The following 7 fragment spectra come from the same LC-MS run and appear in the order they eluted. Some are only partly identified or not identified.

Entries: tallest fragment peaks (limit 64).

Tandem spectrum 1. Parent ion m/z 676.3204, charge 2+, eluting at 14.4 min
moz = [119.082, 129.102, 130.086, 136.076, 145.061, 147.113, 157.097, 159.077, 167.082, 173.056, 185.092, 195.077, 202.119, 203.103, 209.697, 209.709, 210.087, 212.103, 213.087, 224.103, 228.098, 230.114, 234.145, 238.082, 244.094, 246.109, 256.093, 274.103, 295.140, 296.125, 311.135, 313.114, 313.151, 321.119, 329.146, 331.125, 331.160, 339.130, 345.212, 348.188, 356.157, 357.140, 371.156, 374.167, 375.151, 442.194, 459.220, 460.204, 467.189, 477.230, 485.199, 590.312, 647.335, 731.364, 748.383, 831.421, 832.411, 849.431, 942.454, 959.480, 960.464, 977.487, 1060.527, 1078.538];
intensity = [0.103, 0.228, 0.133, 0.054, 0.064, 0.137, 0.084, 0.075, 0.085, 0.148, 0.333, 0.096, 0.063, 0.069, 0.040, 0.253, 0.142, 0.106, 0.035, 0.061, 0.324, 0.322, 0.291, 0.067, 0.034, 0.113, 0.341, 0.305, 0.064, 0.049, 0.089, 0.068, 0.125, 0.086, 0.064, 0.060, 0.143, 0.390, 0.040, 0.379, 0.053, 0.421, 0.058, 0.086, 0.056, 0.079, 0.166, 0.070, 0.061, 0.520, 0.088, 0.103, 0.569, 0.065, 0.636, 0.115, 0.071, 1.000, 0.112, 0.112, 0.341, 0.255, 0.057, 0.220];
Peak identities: 147.11 -> y1 | 234.15 -> y2 | 348.19 -> y3 | 477.23 -> y4 | 590.31 -> y5 | 647.34 -> y6 | 748.38 -> y7 | 849.43 -> y8 | 977.49 -> y9 | 1078.54 -> y10 | 173.06 -> b2 | 274.10 -> b3 | 375.15 -> b4 | 129.10 -> y1-H2O | 130.09 -> y1-NH3 | 331.16 -> y3-NH3 | 459.22 -> y4-H2O | 460.20 -> y4-NH3 | 731.36 -> y7-NH3 | 831.42 -> y8-H2O | 832.41 -> y8-NH3 | 959.48 -> y9-H2O | 960.46 -> y9-NH3 | 1060.53 -> y10-H2O | 256.09 -> b3-H2O | 357.14 -> b4-H2O | 485.20 -> b5-H2O | 145.06 -> a2 | 246.11 -> a3 | 159.08 -> internal-GT | 185.09 -> internal-TT-H2O | 202.12 -> internal-TQ-CO | 203.10 -> internal-TT | 212.10 -> internal-TQ-H2O | 230.11 -> internal-TQ | 244.09 -> internal-EN | 313.11 -> internal-ENS-H2O | 331.13 -> internal-ENS
Peptide: DGTTQTTGIENSK (almost certain)

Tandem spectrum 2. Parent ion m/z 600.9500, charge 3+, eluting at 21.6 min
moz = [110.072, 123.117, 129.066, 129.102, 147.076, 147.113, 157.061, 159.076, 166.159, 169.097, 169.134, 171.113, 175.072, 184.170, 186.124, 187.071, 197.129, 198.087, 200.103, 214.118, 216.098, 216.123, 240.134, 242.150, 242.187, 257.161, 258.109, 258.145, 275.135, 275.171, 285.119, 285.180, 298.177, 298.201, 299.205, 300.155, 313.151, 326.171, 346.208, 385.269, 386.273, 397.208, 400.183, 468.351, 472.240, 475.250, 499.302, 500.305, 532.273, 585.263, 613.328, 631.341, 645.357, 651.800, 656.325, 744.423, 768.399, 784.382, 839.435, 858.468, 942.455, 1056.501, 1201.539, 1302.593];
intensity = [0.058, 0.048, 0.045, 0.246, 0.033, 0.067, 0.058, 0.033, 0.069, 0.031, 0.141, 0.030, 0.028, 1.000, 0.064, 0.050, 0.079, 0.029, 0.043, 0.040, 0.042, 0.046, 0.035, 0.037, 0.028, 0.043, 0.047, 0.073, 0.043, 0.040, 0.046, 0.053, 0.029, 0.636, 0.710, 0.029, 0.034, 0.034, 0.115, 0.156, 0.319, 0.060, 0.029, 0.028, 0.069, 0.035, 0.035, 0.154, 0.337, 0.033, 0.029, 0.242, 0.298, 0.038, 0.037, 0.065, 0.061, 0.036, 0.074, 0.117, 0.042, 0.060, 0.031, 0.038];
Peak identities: 147.11 -> y1 | 631.34 -> y6 | 768.40 -> y7 | 839.44 -> y8 | 1201.54 -> y11 | 1302.59 -> y12 | 651.80 -> y12^2 | 175.07 -> b2 | 400.18 -> b4 | 129.10 -> y1-H2O | 613.33 -> y6-H2O | 157.06 -> b2-H2O | 285.12 -> b3-H2O | 147.08 -> a2 | 275.14 -> a3 | 110.07 -> imm(H)
Peptide: SSQPVTC(mmts)NVAHPATNTK (highly likely)

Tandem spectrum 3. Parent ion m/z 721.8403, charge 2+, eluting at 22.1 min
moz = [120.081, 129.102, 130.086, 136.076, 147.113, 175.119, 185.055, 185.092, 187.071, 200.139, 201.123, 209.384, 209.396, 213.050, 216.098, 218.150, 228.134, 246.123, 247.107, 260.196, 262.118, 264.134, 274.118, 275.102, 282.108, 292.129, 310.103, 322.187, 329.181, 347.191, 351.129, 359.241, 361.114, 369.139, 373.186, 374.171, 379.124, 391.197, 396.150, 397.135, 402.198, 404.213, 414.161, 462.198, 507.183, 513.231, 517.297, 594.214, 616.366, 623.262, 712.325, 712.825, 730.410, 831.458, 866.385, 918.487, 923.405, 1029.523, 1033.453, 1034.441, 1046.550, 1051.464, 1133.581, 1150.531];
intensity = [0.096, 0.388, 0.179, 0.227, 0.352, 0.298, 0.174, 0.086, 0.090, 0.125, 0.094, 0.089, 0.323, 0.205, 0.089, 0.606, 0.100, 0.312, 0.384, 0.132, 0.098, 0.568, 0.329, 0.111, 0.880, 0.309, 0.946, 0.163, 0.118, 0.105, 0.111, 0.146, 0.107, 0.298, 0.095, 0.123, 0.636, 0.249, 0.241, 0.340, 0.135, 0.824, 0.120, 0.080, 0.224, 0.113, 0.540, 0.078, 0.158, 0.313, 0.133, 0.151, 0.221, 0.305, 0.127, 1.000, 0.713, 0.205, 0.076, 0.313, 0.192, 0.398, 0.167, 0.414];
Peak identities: 147.11 -> y1 | 218.15 -> y2 | 347.19 -> y3 | 404.21 -> y4 | 517.30 -> y5 | 616.37 -> y6 | 730.41 -> y7 | 831.46 -> y8 | 918.49 -> y9 | 1046.55 -> y10 | 1133.58 -> y11 | 213.05 -> b2 | 310.10 -> b3 | 397.14 -> b4 | 129.10 -> y1-H2O | 130.09 -> y1-NH3 | 200.14 -> y2-H2O | 201.12 -> y2-NH3 | 329.18 -> y3-H2O | 1029.52 -> y10-NH3 | 379.12 -> b4-H2O | 507.18 -> b5-H2O | 594.21 -> b6-H2O | 185.06 -> a2 | 282.11 -> a3 | 369.14 -> a4 | 185.09 -> internal-PS | 187.07 -> internal-GE | 216.10 -> internal-SQ | 402.20 -> internal-STNV
Peptide: D(-h2o)DPSQSTNVLGEAK (about even); alternatively DD(-h2o)PSQSTNVLGEAK (about even)
Positional isomers that this scan does not fully resolve.

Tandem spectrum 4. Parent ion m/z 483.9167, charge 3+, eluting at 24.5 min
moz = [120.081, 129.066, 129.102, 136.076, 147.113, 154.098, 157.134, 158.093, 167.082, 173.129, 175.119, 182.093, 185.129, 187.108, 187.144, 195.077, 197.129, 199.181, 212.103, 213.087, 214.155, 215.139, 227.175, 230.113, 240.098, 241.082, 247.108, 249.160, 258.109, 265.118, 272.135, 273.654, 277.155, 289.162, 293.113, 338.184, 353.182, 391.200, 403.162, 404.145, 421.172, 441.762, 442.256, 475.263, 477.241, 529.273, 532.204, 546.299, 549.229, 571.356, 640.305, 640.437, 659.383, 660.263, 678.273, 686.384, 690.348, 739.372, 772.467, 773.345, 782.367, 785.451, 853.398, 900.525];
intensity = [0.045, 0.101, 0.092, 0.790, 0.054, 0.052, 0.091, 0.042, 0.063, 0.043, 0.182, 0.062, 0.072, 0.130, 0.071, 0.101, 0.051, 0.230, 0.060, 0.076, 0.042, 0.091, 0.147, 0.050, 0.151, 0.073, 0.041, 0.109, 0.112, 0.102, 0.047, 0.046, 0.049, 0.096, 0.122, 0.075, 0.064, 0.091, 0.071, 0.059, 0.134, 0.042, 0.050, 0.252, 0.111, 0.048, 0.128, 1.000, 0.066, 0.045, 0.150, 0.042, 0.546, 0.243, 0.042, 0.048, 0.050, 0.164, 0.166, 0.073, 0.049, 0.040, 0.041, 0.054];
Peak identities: 175.12 -> y1 | 289.16 -> y2 | 475.26 -> y3 | 546.30 -> y4 | 273.65 -> y4^2 | 659.38 -> y5 | 772.47 -> y6 | 900.53 -> y7 | 258.11 -> b2 | 421.17 -> b3 | 678.27 -> b5 | 158.09 -> y1-NH3 | 272.14 -> y2-NH3 | 529.27 -> y4-NH3 | 442.26 -> y7-NH3^2 | 240.10 -> b2-H2O | 241.08 -> b2-NH3 | 403.16 -> b3-H2O | 404.15 -> b3-NH3 | 532.20 -> b4-H2O | 660.26 -> b5-H2O | 773.35 -> b6-H2O | 230.11 -> a2 | 157.13 -> internal-IA-CO | 185.13 -> internal-IA | 199.18 -> internal-LI-CO | 227.18 -> internal-LI | 265.12 -> internal-EY-CO | 293.11 -> internal-EY | 136.08 -> imm(Y)
Peptide: QEYEQLIAK(cm)NR (more likely than not)

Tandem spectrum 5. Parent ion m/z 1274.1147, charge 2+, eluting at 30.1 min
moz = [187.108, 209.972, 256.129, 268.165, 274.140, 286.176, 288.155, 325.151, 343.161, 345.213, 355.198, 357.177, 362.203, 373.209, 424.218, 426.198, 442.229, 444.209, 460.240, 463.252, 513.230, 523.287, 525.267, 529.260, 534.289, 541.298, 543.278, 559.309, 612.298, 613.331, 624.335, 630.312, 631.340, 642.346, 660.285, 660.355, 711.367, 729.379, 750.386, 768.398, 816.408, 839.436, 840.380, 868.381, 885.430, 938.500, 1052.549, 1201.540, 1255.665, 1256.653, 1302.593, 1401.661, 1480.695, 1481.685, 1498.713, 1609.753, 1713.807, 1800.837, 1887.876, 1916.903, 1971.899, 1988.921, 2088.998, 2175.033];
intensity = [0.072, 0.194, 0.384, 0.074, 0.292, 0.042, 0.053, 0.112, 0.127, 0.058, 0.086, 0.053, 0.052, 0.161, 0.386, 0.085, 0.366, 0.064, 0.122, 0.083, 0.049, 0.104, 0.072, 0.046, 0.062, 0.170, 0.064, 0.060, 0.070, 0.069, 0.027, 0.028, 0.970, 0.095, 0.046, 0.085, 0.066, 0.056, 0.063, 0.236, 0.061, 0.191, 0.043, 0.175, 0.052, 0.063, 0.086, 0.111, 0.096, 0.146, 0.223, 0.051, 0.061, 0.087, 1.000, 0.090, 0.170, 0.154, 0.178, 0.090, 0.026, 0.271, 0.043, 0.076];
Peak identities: 362.20 -> y3 | 463.25 -> y4 | 534.29 -> y5 | 631.34 -> y6 | 768.40 -> y7 | 839.44 -> y8 | 938.50 -> y9 | 1052.55 -> y10 | 1201.54 -> y11 | 1302.59 -> y12 | 1401.66 -> y13 | 1498.71 -> y14 | 1713.81 -> y16 | 1800.84 -> y17 | 1887.88 -> y18 | 1988.92 -> y19 | 2175.03 -> y21 | 274.14 -> b3 | 373.21 -> b4 | 460.24 -> b5 | 559.31 -> b6 | 660.36 -> b7 | 613.33 -> y6-H2O | 750.39 -> y7-H2O | 1480.70 -> y14-H2O | 1481.69 -> y14-NH3 | 1609.75 -> y15-NH3 | 1971.90 -> y19-NH3 | 256.13 -> b3-H2O | 355.20 -> b4-H2O | 442.23 -> b5-H2O | 541.30 -> b6-H2O | 642.35 -> b7-H2O | 729.38 -> b8-H2O | 816.41 -> b9-H2O | 345.21 -> a4 | 187.11 -> internal-SV | 268.17 -> internal-SVV-H2O | 286.18 -> internal-SVV | 288.16 -> internal-SVT | 660.29 -> internal-PVTC(mmts)NV
Peptide: SSVVSVTSSSQPVTC(mmts)NVAHPATNTK (almost certain)

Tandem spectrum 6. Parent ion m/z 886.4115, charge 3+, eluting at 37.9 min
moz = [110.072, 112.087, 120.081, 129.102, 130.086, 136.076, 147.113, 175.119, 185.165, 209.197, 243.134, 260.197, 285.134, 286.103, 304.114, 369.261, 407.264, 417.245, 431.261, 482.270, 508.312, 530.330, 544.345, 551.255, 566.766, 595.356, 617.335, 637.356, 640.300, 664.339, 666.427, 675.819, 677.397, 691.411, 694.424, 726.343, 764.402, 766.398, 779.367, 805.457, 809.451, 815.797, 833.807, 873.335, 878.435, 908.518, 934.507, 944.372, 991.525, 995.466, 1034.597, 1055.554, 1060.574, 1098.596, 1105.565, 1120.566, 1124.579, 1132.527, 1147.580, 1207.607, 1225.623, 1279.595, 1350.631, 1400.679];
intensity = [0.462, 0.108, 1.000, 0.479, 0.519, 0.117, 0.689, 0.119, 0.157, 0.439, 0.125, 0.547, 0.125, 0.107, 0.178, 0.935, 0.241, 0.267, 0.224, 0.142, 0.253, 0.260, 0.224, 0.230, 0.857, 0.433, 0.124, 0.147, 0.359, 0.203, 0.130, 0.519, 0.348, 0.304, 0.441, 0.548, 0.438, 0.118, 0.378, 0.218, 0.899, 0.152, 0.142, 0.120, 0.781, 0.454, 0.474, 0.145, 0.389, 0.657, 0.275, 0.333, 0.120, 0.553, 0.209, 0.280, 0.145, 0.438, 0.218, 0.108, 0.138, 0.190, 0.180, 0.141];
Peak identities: 147.11 -> y1 | 260.20 -> y2 | 407.26 -> y3 | 508.31 -> y4 | 637.36 -> y5 | 766.40 -> y6 | 995.47 -> y8 | 1132.53 -> y9 | 566.77 -> y9^2 | 1279.60 -> y10 | 640.30 -> y10^2 | 1350.63 -> y11 | 675.82 -> y11^2 | 726.34 -> y12^2 | 369.26 -> b3 | 595.36 -> b5 | 694.42 -> b6 | 809.45 -> b7 | 908.52 -> b8 | 1055.55 -> b9 | 129.10 -> y1-H2O | 130.09 -> y1-NH3 | 677.40 -> b6-NH3 | 185.17 -> a2 | 666.43 -> a6 | 285.13 -> internal-FH | 482.27 -> internal-VRPE | 110.07 -> imm(H) | 112.09 -> imm(R-NH3) | 120.08 -> imm(F)
Peptide: LVRPEVDVM(ox)C(mmts)TAFHDNEETFLK picked at isotope +2 (almost certain)

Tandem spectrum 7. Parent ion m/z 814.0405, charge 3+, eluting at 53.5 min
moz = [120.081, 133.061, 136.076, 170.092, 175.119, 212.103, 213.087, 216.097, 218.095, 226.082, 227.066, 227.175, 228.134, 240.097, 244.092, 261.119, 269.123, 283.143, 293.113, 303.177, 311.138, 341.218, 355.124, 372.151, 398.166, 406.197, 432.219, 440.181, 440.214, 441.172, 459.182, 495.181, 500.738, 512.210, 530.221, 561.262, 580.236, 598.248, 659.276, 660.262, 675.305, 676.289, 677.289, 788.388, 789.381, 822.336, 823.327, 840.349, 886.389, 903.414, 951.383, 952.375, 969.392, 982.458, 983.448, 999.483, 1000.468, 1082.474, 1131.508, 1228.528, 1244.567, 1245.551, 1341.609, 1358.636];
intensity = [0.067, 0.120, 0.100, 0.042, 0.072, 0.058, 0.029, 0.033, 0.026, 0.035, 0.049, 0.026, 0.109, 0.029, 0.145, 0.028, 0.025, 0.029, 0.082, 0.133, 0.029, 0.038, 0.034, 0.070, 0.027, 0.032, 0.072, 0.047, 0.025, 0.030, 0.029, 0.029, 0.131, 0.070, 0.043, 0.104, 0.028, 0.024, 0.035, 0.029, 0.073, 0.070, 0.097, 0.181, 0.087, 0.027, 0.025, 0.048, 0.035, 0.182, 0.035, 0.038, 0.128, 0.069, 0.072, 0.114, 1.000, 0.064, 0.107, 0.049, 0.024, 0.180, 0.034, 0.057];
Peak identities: 175.12 -> y1 | 303.18 -> y2 | 432.22 -> y3 | 561.26 -> y4 | 675.31 -> y5 | 788.39 -> y6 | 903.41 -> y7 | 1000.47 -> y8 | 500.74 -> y8^2 | 1131.51 -> y9 | 1245.55 -> y10 | 1358.64 -> y11 | 244.09 -> b2 | 372.15 -> b3 | 459.18 -> b4 | 530.22 -> b5 | 677.29 -> b6 | 840.35 -> b7 | 969.39 -> b8 | 1082.47 -> b9 | 886.39 -> y7-NH3 | 982.46 -> y8-H2O | 983.45 -> y8-NH3 | 1228.53 -> y10-NH3 | 1341.61 -> y11-NH3 | 226.08 -> b2-H2O | 227.07 -> b2-NH3 | 355.12 -> b3-NH3 | 441.17 -> b4-H2O | 512.21 -> b5-H2O | 659.28 -> b6-H2O | 660.26 -> b6-NH3 | 822.34 -> b7-H2O | 823.33 -> b7-NH3 | 951.38 -> b8-H2O | 952.38 -> b8-NH3 | 216.10 -> a2 | 213.09 -> internal-PN(deam) | 227.18 -> internal-IL | 228.13 -> internal-LN | 283.14 -> internal-FY-CO | 293.11 -> internal-YE | 311.14 -> internal-FY | 341.22 -> internal-ILN | 406.20 -> internal-YEI | 440.18 -> internal-FYE | 440.21 -> internal-PN(deam)LN | 120.08 -> imm(F) | 136.08 -> imm(Y)
Peptide: DQQSAFYEILNMPN(deam)LNEEQR (more likely than not); alternatively DQQSAFYEILNMPNLN(deam)EEQR (less likely)
Positional isomers that this scan does not fully resolve.

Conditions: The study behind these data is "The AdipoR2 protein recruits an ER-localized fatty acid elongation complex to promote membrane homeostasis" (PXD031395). Species in the dataset: Caenorhabditis elegans and Homo sapiens. Conditions of this sample: strain: HEK293; material: cells; extract: anti-HA immunoprecipitate; method: Q Exactive HF, HCD. enzyme=trypsin. The fragmentation method was HCD.